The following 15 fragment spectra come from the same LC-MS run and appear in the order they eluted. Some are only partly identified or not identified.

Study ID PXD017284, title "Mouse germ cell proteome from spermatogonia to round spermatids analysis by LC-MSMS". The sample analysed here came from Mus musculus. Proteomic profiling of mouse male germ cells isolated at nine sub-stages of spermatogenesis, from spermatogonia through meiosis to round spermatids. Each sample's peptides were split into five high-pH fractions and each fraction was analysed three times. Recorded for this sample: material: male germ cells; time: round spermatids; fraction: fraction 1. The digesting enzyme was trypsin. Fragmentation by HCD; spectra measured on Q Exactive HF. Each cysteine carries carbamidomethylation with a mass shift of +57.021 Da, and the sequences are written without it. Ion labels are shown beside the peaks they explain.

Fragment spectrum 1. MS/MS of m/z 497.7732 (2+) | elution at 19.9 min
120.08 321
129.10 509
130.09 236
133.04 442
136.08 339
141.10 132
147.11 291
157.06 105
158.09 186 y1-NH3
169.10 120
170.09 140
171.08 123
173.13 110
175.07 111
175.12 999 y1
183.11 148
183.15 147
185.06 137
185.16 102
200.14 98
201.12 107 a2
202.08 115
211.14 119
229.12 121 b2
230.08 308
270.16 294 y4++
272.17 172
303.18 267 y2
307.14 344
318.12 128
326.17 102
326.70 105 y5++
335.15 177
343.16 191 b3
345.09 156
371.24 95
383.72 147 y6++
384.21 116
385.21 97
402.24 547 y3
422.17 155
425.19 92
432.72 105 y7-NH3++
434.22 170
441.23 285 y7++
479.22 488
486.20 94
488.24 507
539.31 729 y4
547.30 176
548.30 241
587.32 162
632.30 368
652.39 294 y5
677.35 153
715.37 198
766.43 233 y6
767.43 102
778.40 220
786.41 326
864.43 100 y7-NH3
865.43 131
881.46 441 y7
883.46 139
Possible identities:
1. LN[Deamidated]NLHVQR: 99%
Modified residues: deamidation on N2
Elemental formula: C42H71N15O13
Mass error: -3.7 ppm

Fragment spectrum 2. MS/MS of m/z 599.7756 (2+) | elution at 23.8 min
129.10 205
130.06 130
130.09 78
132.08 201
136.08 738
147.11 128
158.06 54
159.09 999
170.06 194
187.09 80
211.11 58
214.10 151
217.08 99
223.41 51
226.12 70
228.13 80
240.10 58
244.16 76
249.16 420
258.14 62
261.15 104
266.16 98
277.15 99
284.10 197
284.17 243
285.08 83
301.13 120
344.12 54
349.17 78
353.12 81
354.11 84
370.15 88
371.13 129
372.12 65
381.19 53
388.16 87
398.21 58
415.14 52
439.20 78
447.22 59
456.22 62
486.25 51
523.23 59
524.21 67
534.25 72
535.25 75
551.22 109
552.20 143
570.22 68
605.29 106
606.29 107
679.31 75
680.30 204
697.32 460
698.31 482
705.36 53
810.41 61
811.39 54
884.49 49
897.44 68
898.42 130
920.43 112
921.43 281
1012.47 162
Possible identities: no reliable match

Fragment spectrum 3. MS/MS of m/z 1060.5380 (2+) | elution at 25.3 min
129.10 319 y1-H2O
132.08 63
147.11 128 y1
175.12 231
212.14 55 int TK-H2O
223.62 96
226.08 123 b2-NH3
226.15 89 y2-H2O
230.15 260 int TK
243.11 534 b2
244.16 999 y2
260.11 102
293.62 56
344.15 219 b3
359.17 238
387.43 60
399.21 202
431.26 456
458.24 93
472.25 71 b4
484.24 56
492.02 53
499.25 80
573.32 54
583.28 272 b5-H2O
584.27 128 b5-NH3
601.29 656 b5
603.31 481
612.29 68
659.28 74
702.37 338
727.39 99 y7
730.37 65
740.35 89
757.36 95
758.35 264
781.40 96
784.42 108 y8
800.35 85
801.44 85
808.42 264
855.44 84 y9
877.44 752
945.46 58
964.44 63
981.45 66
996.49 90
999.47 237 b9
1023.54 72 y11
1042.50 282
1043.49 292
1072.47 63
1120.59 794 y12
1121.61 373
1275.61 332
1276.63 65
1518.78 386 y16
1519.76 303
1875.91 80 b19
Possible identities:
1. NQTKEPETAPPAAGPVATDPK selected as M+1: 99%
Modified residues: none
Elemental formula: C91H147N25O33

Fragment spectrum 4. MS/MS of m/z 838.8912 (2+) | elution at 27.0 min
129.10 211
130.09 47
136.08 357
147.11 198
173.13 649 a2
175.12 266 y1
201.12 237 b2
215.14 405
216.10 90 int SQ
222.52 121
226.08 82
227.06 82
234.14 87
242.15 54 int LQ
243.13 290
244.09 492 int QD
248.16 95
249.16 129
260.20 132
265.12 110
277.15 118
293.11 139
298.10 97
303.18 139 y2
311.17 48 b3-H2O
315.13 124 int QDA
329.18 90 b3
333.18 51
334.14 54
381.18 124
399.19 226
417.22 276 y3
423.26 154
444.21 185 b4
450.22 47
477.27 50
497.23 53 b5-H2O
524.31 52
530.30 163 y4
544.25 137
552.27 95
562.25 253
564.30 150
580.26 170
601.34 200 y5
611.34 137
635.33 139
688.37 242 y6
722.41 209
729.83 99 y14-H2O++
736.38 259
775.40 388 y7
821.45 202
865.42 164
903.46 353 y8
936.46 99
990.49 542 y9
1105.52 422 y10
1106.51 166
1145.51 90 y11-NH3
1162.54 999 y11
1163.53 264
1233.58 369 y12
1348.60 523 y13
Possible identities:
1. SLQDAGN[Deamidated]SQSSALNQR: 99%
Modified residues: deamidation on N7
Elemental formula: C65H109N23O29
Mass error: -5.0 ppm

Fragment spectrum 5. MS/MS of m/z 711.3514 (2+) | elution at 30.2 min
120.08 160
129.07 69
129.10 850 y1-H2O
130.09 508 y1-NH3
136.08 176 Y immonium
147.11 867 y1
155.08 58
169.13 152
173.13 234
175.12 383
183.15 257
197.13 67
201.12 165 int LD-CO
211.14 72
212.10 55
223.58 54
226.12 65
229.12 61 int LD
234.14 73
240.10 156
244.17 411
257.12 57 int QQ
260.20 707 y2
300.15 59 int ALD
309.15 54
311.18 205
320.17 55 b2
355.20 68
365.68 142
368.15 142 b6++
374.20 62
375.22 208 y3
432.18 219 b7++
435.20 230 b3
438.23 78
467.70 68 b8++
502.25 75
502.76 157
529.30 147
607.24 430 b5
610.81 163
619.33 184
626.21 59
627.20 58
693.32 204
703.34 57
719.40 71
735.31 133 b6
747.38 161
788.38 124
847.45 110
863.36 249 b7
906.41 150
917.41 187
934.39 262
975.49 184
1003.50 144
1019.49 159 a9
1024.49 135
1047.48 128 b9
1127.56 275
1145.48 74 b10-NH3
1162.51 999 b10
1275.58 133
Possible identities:
1. RYDGN[Deamidated]QQALDLK: 98%
Modified residues: deamidation on N5
Elemental formula: C60H96N18O22
Mass error: -4.5 ppm

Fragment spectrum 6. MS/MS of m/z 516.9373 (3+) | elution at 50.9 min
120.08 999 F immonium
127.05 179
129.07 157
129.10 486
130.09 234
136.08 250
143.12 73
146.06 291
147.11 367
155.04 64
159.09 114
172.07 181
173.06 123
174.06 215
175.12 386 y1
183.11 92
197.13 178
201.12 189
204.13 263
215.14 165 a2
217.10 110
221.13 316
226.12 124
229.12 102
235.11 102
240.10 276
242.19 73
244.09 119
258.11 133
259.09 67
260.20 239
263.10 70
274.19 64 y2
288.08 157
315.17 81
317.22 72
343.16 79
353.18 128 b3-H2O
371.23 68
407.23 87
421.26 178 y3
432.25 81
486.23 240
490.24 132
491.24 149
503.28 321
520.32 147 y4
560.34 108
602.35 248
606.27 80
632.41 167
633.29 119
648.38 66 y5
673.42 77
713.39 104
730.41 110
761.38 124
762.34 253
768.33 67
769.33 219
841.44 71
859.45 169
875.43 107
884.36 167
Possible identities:
1. EIQAVTGN[Deamidated]SQVFVR: 75%

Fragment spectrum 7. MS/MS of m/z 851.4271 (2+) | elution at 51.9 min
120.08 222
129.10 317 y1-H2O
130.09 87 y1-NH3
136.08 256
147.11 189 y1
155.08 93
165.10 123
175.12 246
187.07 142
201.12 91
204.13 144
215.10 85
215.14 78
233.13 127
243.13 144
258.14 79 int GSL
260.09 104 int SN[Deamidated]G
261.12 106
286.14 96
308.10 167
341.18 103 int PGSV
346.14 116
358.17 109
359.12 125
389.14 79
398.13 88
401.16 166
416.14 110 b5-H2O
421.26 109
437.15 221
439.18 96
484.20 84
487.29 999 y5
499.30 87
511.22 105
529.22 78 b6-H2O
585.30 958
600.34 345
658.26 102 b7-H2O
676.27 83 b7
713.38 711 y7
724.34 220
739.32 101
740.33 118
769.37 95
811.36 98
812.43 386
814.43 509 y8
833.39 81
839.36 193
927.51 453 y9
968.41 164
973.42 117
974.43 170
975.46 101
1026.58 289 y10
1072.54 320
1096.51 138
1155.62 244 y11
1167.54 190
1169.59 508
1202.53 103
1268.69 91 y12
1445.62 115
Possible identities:
1. SSN[Deamidated]GSLEVLTPEPGSVK: 90%
Modified residues: deamidation on N3
Elemental formula: C72H120N18O29
Mass error: -4.2 ppm

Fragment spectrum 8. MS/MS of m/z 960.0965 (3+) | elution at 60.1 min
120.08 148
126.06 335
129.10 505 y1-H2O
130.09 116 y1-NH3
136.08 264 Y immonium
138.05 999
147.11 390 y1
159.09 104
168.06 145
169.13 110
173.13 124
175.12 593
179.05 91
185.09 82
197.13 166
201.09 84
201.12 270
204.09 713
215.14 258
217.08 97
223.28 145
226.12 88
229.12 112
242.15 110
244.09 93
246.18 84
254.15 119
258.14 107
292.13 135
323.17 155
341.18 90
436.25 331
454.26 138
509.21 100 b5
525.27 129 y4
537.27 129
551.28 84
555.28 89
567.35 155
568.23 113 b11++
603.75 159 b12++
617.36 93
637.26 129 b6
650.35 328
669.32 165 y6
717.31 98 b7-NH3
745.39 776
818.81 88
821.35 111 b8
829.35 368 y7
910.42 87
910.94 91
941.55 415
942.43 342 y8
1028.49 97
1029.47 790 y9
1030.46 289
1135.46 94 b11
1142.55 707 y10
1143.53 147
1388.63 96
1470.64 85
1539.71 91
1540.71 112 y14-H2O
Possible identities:
1. ANDAHQPSGPCALDDSVISLCGSSQYK selected as M+1: 90%
Modified residues: only the fixed ones
Elemental formula: C118H185N35O45S2

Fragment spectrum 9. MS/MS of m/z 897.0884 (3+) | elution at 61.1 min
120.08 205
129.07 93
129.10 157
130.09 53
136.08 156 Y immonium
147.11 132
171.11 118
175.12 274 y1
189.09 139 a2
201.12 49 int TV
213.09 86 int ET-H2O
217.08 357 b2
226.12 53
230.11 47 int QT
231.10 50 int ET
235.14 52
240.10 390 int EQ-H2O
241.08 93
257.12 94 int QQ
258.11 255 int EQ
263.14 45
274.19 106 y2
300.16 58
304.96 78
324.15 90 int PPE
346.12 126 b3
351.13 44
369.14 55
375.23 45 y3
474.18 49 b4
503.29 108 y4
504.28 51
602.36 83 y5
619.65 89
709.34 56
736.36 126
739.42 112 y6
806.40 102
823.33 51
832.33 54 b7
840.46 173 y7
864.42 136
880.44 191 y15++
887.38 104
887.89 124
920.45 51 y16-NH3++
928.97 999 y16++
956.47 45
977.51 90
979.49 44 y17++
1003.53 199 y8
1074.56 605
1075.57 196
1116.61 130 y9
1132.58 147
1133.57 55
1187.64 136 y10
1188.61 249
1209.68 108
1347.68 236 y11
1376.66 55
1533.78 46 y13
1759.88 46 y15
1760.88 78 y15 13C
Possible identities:
1. SEEQQETPPESVCALYTHVQTVR selected as M+1: 99%
Modified residues: only the fixed ones
Elemental formula: C113H178N32O42S

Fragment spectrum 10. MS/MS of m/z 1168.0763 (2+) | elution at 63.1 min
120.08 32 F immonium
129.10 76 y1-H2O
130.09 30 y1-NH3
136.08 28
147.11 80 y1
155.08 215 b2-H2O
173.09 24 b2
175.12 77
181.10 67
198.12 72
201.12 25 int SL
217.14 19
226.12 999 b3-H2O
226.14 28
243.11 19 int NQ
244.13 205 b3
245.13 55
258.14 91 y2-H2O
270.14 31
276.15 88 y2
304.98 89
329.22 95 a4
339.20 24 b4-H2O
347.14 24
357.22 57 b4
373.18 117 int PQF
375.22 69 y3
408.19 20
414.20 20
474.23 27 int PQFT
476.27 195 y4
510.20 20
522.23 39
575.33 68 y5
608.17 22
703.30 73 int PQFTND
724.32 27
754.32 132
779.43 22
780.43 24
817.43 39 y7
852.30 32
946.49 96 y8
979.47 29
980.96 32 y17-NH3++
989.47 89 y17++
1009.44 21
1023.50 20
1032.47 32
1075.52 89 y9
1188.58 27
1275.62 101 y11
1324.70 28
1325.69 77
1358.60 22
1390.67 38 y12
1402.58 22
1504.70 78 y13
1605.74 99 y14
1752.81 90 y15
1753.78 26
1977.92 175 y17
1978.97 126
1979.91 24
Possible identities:
1. ATALPQFTNDSLEENQVTVEK selected as M+1: 99%
Modified residues: none
Elemental formula: C100H160N26O38

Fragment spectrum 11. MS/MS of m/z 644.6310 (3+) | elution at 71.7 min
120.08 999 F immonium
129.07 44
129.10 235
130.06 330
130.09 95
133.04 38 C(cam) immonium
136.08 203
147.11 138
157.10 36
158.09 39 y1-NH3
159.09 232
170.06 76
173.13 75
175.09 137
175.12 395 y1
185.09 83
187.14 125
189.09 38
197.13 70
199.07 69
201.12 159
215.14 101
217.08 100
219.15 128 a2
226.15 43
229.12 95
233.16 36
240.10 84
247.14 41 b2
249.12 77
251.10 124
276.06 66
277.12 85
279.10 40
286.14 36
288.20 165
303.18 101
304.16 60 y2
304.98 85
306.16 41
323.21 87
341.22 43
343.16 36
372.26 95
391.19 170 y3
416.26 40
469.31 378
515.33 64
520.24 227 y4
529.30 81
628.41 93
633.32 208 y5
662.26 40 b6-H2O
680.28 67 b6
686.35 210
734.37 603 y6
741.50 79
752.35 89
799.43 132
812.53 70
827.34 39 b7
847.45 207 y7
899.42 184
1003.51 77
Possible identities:
1. FVCDSAFEQITLESER selected as M+1: 99%
Modified residues: only the fixed ones
Elemental formula: C83H127N21O30S

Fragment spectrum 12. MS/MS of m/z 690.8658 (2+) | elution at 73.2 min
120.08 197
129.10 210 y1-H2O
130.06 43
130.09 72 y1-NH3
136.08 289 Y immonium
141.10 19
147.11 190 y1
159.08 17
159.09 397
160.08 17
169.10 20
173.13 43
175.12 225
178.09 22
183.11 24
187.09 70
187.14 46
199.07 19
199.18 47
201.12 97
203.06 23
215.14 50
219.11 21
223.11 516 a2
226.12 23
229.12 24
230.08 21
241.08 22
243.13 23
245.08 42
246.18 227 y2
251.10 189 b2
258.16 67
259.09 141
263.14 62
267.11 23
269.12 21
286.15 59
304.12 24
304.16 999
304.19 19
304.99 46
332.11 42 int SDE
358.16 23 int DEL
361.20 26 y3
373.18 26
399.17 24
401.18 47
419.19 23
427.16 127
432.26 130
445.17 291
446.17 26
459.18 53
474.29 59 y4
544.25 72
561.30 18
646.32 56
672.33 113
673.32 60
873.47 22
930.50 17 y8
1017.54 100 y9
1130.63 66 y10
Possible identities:
1. SYLSDELVLDVK: 99%
Modified residues: none
Elemental formula: C62H101N13O22
Mass error: -1.0 ppm

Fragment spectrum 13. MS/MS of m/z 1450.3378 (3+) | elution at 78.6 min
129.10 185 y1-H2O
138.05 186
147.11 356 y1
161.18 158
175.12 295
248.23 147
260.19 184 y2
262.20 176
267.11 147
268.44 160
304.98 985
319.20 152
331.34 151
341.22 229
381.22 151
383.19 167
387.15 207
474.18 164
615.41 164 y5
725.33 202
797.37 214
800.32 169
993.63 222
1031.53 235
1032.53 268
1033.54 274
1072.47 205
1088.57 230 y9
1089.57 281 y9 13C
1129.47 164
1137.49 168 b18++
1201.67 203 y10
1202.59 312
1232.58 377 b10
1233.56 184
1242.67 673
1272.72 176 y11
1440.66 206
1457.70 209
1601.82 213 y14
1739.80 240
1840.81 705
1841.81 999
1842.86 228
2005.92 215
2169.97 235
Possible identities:
1. QREEQLVSFDSHEEWNQMQSQEEEAAITEQDLELIK selected as M+2: 80%

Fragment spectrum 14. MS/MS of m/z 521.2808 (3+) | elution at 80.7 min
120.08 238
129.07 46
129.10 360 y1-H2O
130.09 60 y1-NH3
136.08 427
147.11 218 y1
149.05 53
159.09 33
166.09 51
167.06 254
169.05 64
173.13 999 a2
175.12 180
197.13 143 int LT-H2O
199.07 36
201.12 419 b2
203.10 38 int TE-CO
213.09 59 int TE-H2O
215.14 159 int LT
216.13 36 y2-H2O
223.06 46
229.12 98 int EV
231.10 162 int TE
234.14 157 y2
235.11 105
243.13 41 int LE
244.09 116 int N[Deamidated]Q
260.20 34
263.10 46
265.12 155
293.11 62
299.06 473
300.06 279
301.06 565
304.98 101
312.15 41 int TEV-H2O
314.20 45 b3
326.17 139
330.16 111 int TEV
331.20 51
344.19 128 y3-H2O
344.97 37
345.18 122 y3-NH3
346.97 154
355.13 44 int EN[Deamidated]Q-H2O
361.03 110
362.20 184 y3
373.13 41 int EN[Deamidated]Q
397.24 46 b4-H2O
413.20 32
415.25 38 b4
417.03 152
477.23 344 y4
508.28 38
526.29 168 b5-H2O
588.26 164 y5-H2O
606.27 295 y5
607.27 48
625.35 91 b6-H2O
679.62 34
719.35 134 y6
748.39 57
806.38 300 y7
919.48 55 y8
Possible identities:
1. SLLTEVISLEN[Deamidated]QSK: 99%
Modified residues: deamidation on N11
Elemental formula: C67H116N16O26
Mass error: -2.6 ppm

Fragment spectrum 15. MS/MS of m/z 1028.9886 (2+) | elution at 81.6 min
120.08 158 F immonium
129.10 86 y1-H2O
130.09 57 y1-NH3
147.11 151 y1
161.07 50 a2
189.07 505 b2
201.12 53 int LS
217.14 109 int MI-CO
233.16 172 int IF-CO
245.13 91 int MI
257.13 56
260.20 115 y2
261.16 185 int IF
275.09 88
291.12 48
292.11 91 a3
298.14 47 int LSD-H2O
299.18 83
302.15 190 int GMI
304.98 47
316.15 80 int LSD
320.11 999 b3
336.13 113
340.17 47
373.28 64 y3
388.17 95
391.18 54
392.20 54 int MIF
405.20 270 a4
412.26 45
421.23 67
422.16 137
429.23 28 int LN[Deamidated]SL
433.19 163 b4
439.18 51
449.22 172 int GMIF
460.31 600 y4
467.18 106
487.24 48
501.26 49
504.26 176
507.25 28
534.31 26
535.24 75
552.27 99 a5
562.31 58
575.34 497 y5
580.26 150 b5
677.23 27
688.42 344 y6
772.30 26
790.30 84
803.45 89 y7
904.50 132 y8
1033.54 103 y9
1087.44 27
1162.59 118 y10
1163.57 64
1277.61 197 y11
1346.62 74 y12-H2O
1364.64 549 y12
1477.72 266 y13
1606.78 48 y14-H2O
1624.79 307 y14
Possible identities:
1. MGMIFLSDEETDLN[Deamidated]SLIK: 99%
Modified residues: deamidation on N14
Elemental formula: C89H145N19O32S2
Mass error: -5.7 ppm